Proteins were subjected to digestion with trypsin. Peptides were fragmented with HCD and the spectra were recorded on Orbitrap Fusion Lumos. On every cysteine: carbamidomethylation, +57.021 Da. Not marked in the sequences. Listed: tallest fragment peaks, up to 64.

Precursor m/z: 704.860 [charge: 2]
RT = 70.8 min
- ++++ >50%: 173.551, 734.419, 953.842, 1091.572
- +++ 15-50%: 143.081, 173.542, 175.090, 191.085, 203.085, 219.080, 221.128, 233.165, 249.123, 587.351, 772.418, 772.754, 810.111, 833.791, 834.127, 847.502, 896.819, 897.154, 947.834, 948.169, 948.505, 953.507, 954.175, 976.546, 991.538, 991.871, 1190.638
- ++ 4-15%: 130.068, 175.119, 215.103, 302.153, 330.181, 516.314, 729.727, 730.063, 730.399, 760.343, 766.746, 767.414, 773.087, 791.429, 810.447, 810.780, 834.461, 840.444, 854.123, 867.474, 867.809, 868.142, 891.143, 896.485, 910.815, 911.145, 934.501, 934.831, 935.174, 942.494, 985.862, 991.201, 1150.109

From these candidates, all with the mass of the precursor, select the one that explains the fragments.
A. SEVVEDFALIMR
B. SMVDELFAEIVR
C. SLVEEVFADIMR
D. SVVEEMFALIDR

B

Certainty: 0.99
Explained peaks:
ion	m/z
y9	1091.572
y6	734.419
b2	219.080
a2	191.085
y7	847.502
y10	1190.638
y8	976.546
y5	587.351
y1	175.119
y4	516.314